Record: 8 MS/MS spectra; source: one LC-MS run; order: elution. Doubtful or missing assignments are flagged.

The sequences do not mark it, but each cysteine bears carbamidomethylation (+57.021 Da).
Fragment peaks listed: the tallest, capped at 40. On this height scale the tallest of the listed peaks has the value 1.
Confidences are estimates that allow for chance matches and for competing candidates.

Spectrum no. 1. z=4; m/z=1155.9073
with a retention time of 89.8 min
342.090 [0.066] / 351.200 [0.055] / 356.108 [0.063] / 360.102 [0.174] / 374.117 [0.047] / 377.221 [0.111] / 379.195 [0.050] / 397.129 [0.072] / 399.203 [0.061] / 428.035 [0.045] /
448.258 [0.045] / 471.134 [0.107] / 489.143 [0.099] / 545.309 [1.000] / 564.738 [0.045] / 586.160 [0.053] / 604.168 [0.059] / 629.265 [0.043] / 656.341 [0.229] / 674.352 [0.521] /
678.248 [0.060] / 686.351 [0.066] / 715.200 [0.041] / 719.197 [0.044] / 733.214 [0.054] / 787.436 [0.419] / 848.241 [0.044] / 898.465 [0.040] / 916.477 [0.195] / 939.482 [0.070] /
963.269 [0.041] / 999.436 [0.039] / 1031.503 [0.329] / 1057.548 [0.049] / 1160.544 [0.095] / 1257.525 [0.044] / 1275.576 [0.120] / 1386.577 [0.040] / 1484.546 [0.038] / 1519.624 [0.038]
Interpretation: NAKKEDS[Phospho]DEEEEDDS[Phospho]EEDDEDDEDEDEDEDEIEPAVMK - 90%
Cleavages seen: 13 of 37; Order not shown by the fragments: N1-D6, S7-E11, D13-E25, D26-E27, V36-K38
Marked peaks:
342.090 [0.066] "internal EDD-H2O" / 351.200 [0.055] "none" / 356.108 [0.063] "internal DEE-H2O" / 360.102 [0.174] "internal EDD" / 374.117 [0.047] "internal DEE" / 377.221 [0.111] "y3" / 379.195 [0.050] "none" / 397.129 [0.072] "none" / 399.203 [0.061] "internal PAVM" / 428.035 [0.045] "none" /
448.258 [0.045] "y4" / 471.134 [0.107] "none" / 489.143 [0.099] "internal EEDD" / 545.309 [1.000] "y5" / 564.738 [0.045] "b10-H3PO4++" / 586.160 [0.053] "none" / 604.168 [0.059] "none" / 629.265 [0.043] "b11-H3PO4++" / 656.341 [0.229] "y6-H2O" / 674.352 [0.521] "y6" /
678.248 [0.060] "b11++" / 686.351 [0.066] "b6" / 715.200 [0.041] "none" / 719.197 [0.044] "none" / 733.214 [0.054] "none" / 787.436 [0.419] "y7" / 848.241 [0.044] "none" / 898.465 [0.040] "y8-H2O" / 916.477 [0.195] "y8" / 939.482 [0.070] "none" /
963.269 [0.041] "none" / 999.436 [0.039] "b9-H3PO4" / 1031.503 [0.329] "y9" / 1057.548 [0.049] "none" / 1160.544 [0.095] "y10" / 1257.525 [0.044] "b11-H3PO4" / 1275.576 [0.120] "y11" / 1386.577 [0.040] "b12-H3PO4" / 1484.546 [0.038] "b12" / 1519.624 [0.038] "y13"

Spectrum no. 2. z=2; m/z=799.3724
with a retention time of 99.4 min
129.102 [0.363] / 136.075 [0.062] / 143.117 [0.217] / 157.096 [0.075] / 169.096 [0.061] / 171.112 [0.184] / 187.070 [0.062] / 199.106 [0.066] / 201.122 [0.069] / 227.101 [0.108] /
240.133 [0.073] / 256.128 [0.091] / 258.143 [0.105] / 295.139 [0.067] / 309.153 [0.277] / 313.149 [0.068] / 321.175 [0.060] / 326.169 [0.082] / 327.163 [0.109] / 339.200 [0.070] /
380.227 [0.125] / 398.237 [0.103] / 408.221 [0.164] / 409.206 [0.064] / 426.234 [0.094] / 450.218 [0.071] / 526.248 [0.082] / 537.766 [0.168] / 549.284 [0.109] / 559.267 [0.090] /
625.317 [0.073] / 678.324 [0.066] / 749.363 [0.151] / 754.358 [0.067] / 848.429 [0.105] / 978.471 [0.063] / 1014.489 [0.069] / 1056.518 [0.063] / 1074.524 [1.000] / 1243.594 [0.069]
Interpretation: GLSS[Phospho]VPEVAEVESSK - 85% or GLS[Phospho]SVPEVAEVESSK - 15%
Same sequence; the site is what is uncertain.
Cleavages seen: 9 of 14; Order not shown by the fragments: G1-L2, S4-V5, P6-E7, S13-K15
Marked peaks under the best match:
129.102 [0.363] "y1-H2O" / 136.075 [0.062] "none" / 143.117 [0.217] "a2" / 157.096 [0.075] "none" / 169.096 [0.061] "none" / 171.112 [0.184] "b2" / 187.070 [0.062] "none" / 199.106 [0.066] "internal PE-CO" / 201.122 [0.069] "internal LS" / 227.101 [0.108] "internal PE" /
240.133 [0.073] "b3-H2O" / 256.128 [0.091] "none" / 258.143 [0.105] "b3" / 295.139 [0.067] "none" / 309.153 [0.277] "none" / 313.149 [0.068] "none" / 321.175 [0.060] "y3" / 326.169 [0.082] "internal VPE" / 327.163 [0.109] "b4-H3PO4" / 339.200 [0.070] "none" /
380.227 [0.125] "none" / 398.237 [0.103] "none" / 408.221 [0.164] "none" / 409.206 [0.064] "none" / 426.234 [0.094] "b5-H3PO4" / 450.218 [0.071] "y4" / 526.248 [0.082] "internal PEVAE" / 537.766 [0.168] "y10++" / 549.284 [0.109] "y5" / 559.267 [0.090] "none" /
625.317 [0.073] "internal PEVAEV" / 678.324 [0.066] "y6" / 749.363 [0.151] "y7" / 754.358 [0.067] "none" / 848.429 [0.105] "y8" / 978.471 [0.063] "none" / 1014.489 [0.069] "none" / 1056.518 [0.063] "y10-H2O" / 1074.524 [1.000] "y10" / 1243.594 [0.069] "none"

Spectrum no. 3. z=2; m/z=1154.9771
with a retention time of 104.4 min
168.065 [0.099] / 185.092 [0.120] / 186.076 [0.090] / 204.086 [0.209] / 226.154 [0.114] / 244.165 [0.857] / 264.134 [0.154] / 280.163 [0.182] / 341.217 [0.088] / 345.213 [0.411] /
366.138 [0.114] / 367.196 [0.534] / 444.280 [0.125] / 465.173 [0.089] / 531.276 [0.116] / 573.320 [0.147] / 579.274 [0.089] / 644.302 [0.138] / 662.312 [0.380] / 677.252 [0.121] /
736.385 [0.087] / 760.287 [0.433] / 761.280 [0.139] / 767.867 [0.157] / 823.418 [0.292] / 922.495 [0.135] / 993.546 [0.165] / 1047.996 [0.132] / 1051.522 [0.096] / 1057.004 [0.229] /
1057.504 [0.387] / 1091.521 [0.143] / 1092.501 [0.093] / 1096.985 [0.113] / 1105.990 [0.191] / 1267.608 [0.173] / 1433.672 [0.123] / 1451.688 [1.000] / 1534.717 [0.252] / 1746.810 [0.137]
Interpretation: SPLS[Phospho]PDT[Phospho]PSSEEVSYEVTPK - 80% or S[Phospho]PLSPDT[Phospho]PSSEEVSYEVTPK - 15%
Same sequence; the site is what is uncertain.
Marked peaks under the best match:
168.065 [0.099] "none" / 185.092 [0.120] "b2" / 186.076 [0.090] "none" / 204.086 [0.209] "none" / 226.154 [0.114] "y2-H2O" / 244.165 [0.857] "y2" / 264.134 [0.154] "none" / 280.163 [0.182] "b3-H2O" / 341.217 [0.088] "none" / 345.213 [0.411] "y3" /
366.138 [0.114] "none" / 367.196 [0.534] "b4-H3PO4" / 444.280 [0.125] "y4" / 465.173 [0.089] "b4" / 531.276 [0.116] "none" / 573.320 [0.147] "y5" / 579.274 [0.089] "b6-H3PO4" / 644.302 [0.138] "none" / 662.312 [0.380] "none" / 677.252 [0.121] "b6" /
736.385 [0.087] "y6" / 760.287 [0.433] "b7-H3PO4" / 761.280 [0.139] "none" / 767.867 [0.157] "y14-H3PO4++" / 823.418 [0.292] "y7" / 922.495 [0.135] "none" / 993.546 [0.165] "none" / 1047.996 [0.132] "none" / 1051.522 [0.096] "y9" / 1057.004 [0.229] "none" /
1057.504 [0.387] "none" / 1091.521 [0.143] "none" / 1092.501 [0.093] "none" / 1096.985 [0.113] "none" / 1105.990 [0.191] "precursor-H3PO4++" / 1267.608 [0.173] "y11" / 1433.672 [0.123] "y13-H2O" / 1451.688 [1.000] "y13" / 1534.717 [0.252] "y14-H3PO4" / 1746.810 [0.137] "y16-H3PO4"

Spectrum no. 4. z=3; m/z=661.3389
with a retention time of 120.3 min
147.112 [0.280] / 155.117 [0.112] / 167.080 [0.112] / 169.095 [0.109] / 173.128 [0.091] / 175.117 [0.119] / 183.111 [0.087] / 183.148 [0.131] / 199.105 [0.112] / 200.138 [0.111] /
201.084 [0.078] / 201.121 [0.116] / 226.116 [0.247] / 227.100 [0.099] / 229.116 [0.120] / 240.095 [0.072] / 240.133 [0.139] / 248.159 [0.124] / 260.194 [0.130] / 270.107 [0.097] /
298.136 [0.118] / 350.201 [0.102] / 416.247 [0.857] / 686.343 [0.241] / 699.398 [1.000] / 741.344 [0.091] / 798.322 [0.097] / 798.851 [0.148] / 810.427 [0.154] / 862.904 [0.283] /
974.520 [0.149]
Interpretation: ASS[Phospho]LDLNKVFQPSVPATK - 45% or AS[Phospho]SLDLNKVFQPSVPATK - 40%
Same sequence; the site is what is uncertain.
Marked peaks under the best match:
147.112 [0.280] "y1" / 155.117 [0.112] "none" / 167.080 [0.112] "none" / 169.095 [0.109] "internal PA" / 173.128 [0.091] "none" / 175.117 [0.119] "none" / 183.111 [0.087] "none" / 183.148 [0.131] "none" / 199.105 [0.112] "none" / 200.138 [0.111] "none" /
201.084 [0.078] "none" / 201.121 [0.116] "internal LD-CO" / 226.116 [0.247] "internal QP" / 227.100 [0.099] "none" / 229.116 [0.120] "internal LD" / 240.095 [0.072] "none" / 240.133 [0.139] "none" / 248.159 [0.124] "y2" / 260.194 [0.130] "none" / 270.107 [0.097] "none" /
298.136 [0.118] "none" / 350.201 [0.102] "y7++" / 416.247 [0.857] "y4" / 686.343 [0.241] "none" / 699.398 [1.000] "y7" / 741.344 [0.091] "none" / 798.322 [0.097] "none" / 798.851 [0.148] "none" / 810.427 [0.154] "y8-NH3" / 862.904 [0.283] "none" /
974.520 [0.149] "y9"

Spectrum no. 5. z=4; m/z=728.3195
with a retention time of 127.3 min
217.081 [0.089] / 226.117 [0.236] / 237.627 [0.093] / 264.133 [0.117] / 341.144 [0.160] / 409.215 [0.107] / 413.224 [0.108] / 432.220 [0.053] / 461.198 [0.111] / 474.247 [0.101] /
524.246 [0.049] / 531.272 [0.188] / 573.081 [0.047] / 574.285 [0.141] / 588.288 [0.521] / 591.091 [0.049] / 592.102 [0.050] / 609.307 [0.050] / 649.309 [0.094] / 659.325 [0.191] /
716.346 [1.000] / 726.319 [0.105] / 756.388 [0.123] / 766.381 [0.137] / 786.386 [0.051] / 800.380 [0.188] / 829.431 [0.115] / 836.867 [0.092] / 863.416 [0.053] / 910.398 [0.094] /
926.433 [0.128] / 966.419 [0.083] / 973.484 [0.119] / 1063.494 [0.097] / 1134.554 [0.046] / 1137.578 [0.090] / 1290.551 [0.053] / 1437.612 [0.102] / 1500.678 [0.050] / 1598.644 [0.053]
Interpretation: DSS[Phospho]PPGPRPTAFFCPQDGSLGAGGPAMR - 60% or DS[Phospho]SPPGPRPTAFFCPQDGSLGAGGPAMR - 20% or DSSPPGPRPT[Phospho]AFFCPQDGSLGAGGPAMR - 10%
Same sequence; the site is what is uncertain.
Species: Macaca mulatta
Marked peaks under the best match:
217.081 [0.089] "none" / 226.117 [0.236] "internal PQ" / 237.627 [0.093] "y4++" / 264.133 [0.117] "none" / 341.144 [0.160] "internal PQD" / 409.215 [0.107] "none" / 413.224 [0.108] "none" / 432.220 [0.053] "none" / 461.198 [0.111] "none" / 474.247 [0.101] "y4" /
524.246 [0.049] "none" / 531.272 [0.188] "y5" / 573.081 [0.047] "none" / 574.285 [0.141] "none" / 588.288 [0.521] "y6" / 591.091 [0.049] "none" / 592.102 [0.050] "none" / 609.307 [0.050] "none" / 649.309 [0.094] "none" / 659.325 [0.191] "y7" /
716.346 [1.000] "y8" / 726.319 [0.105] "none" / 756.388 [0.123] "none" / 766.381 [0.137] "none" / 786.386 [0.051] "none" / 800.380 [0.188] "none" / 829.431 [0.115] "y9" / 836.867 [0.092] "none" / 863.416 [0.053] "none" / 910.398 [0.094] "none" /
926.433 [0.128] "none" / 966.419 [0.083] "none" / 973.484 [0.119] "y11" / 1063.494 [0.097] "none" / 1134.554 [0.046] "none" / 1137.578 [0.090] "none" / 1290.551 [0.053] "b12" / 1437.612 [0.102] "b13" / 1500.678 [0.050] "none" / 1598.644 [0.053] "none"

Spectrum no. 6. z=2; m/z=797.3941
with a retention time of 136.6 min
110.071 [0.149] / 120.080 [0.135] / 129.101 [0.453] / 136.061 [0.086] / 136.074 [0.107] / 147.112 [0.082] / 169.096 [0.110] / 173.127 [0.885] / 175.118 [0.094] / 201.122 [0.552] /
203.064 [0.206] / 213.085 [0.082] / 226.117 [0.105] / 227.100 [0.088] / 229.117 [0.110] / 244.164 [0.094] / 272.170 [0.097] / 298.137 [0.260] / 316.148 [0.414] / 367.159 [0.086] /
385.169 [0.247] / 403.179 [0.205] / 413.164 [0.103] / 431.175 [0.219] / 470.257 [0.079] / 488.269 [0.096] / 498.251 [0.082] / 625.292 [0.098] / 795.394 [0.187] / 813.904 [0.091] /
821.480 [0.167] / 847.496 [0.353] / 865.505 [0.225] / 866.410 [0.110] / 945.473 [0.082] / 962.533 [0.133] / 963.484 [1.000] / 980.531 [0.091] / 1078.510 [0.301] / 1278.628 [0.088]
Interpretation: SLDSLDPAGLLTS[Phospho]PK - 85% or SLDSLDPAGLLT[Phospho]SPK - 10%
Same sequence; the site is what is uncertain.
Cleavages seen: 9 of 14; Order not shown by the fragments: S1-L2, P7-A8, G9-L10, L11-S13
Marked peaks under the best match:
110.071 [0.149] "none" / 120.080 [0.135] "none" / 129.101 [0.453] "y1-H2O" / 136.061 [0.086] "none" / 136.074 [0.107] "none" / 147.112 [0.082] "y1" / 169.096 [0.110] "internal PA" / 173.127 [0.885] "a2" / 175.118 [0.094] "none" / 201.122 [0.552] "b2" /
203.064 [0.206] "internal DS" / 213.085 [0.082] "internal DP" / 226.117 [0.105] "internal PAG" / 227.100 [0.088] "none" / 229.117 [0.110] "internal LD" / 244.164 [0.094] "y2" / 272.170 [0.097] "none" / 298.137 [0.260] "b3-H2O" / 316.148 [0.414] "b3" / 367.159 [0.086] "none" /
385.169 [0.247] "b4-H2O" / 403.179 [0.205] "b4" / 413.164 [0.103] "none" / 431.175 [0.219] "internal DSLD" / 470.257 [0.079] "none" / 488.269 [0.096] "none" / 498.251 [0.082] "b5-H2O" / 625.292 [0.098] "y5" / 795.394 [0.187] "y7" / 813.904 [0.091] "none" /
821.480 [0.167] "none" / 847.496 [0.353] "none" / 865.505 [0.225] "y9-H3PO4" / 866.410 [0.110] "none" / 945.473 [0.082] "y9-H2O" / 962.533 [0.133] "none" / 963.484 [1.000] "y9" / 980.531 [0.091] "y10-H3PO4" / 1078.510 [0.301] "y10" / 1278.628 [0.088] "y12"

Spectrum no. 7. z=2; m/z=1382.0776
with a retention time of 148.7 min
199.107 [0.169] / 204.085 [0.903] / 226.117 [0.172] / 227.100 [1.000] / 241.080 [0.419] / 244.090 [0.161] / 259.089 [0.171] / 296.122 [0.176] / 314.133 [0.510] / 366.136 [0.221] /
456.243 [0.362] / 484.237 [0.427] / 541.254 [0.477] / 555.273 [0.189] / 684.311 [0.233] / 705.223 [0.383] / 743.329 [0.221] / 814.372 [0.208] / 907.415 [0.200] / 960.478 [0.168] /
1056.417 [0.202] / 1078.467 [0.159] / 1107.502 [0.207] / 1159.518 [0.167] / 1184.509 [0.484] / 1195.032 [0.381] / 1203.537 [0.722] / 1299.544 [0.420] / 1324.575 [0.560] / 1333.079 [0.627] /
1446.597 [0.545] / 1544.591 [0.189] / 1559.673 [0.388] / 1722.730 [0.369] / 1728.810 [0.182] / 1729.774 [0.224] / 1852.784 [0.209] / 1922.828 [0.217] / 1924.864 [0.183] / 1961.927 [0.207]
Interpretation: MGAPESGLAEYLFDKHTLGDS[Phospho]DNES - 75% or MGAPESGLAEYLFDKHTLGDSDNES[Phospho] - 10% or MGAPESGLAEYLFDKHT[Phospho]LGDSDNES - 5%
Same sequence; the site is what is uncertain.
Marked peaks under the best match:
199.107 [0.169] "none" / 204.085 [0.903] "none" / 226.117 [0.172] "internal GAP" / 227.100 [1.000] "none" / 241.080 [0.419] "none" / 244.090 [0.161] "internal NE" / 259.089 [0.171] "none" / 296.122 [0.176] "internal PES-H2O" / 314.133 [0.510] "internal PES" / 366.136 [0.221] "none" /
456.243 [0.362] "none" / 484.237 [0.427] "internal PESGL" / 541.254 [0.477] "none" / 555.273 [0.189] "internal PESGLA" / 684.311 [0.233] "none" / 705.223 [0.383] "y7-H3PO4" / 743.329 [0.221] "b8" / 814.372 [0.208] "b9" / 907.415 [0.200] "none" / 960.478 [0.168] "none" /
1056.417 [0.202] "y10-H3PO4" / 1078.467 [0.159] "none" / 1107.502 [0.207] "none" / 1159.518 [0.167] "none" / 1184.509 [0.484] "y11-H3PO4" / 1195.032 [0.381] "none" / 1203.537 [0.722] "y22-H3PO4++" / 1299.544 [0.420] "y12-H3PO4" / 1324.575 [0.560] "none" / 1333.079 [0.627] "precursor-H3PO4++" /
1446.597 [0.545] "y13-H3PO4" / 1544.591 [0.189] "y13" / 1559.673 [0.388] "y14-H3PO4" / 1722.730 [0.369] "y15-H3PO4" / 1728.810 [0.182] "b16-H2O" / 1729.774 [0.224] "b16-NH3" / 1852.784 [0.209] "none" / 1922.828 [0.217] "y17-H3PO4" / 1924.864 [0.183] "none" / 1961.927 [0.207] "none"

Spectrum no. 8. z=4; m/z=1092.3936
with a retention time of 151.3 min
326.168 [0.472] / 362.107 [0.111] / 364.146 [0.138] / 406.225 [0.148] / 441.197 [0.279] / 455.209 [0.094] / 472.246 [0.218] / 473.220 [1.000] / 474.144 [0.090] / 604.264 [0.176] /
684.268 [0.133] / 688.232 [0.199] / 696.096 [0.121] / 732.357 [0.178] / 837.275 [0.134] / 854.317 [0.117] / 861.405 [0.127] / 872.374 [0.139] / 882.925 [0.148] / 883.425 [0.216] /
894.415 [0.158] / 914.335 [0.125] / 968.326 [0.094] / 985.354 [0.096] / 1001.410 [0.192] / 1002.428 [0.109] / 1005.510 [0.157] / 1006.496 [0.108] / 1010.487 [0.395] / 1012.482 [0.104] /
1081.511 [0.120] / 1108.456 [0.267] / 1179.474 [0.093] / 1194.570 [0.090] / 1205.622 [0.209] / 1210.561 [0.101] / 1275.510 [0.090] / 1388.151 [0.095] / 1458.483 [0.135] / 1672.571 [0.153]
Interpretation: FSEMMNNMGGDEDVDLPEVDGADDDS[Phospho]QDS[Phospho]DDEKMPDLE - 90%
Cleavages seen: 9 of 37; Species: Macaca mulatta; Order not shown by the fragments: F1-E3, M4-N7, G9-D13, V14-D15, L16-D31, P35-E38
Marked peaks:
326.168 [0.472] "internal DLP" / 362.107 [0.111] "none" / 364.146 [0.138] "b3" / 406.225 [0.148] "none" / 441.197 [0.279] "internal PEVD" / 455.209 [0.094] "y4-H2O" / 472.246 [0.218] "none" / 473.220 [1.000] "y4" / 474.144 [0.090] "none" / 604.264 [0.176] "y5" /
684.268 [0.133] "none" / 688.232 [0.199] "none" / 696.096 [0.121] "none" / 732.357 [0.178] "y6" / 837.275 [0.134] "b7-NH3" / 854.317 [0.117] "b7" / 861.405 [0.127] "y7" / 872.374 [0.139] "none" / 882.925 [0.148] "none" / 883.425 [0.216] "none" /
894.415 [0.158] "none" / 914.335 [0.125] "none" / 968.326 [0.094] "b8-NH3" / 985.354 [0.096] "b8" / 1001.410 [0.192] "none" / 1002.428 [0.109] "none" / 1005.510 [0.157] "none" / 1006.496 [0.108] "none" / 1010.487 [0.395] "none" / 1012.482 [0.104] "none" /
1081.511 [0.120] "none" / 1108.456 [0.267] "none" / 1179.474 [0.093] "none" / 1194.570 [0.090] "none" / 1205.622 [0.209] "none" / 1210.561 [0.101] "none" / 1275.510 [0.090] "y11-H3PO4" / 1388.151 [0.095] "none" / 1458.483 [0.135] "b13" / 1672.571 [0.153] "b15"

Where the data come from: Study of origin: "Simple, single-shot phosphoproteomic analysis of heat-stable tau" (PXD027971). The study covers Macaca mulatta and Rattus norvegicus. Sample conditions: material: dorsolateral prefrontal cortex; time: 7 years of age; age group: young; extract: heat-stable fraction, TiO2 phosphopeptide enrichment. Protease: trypsin. MS instrument: Q Exactive.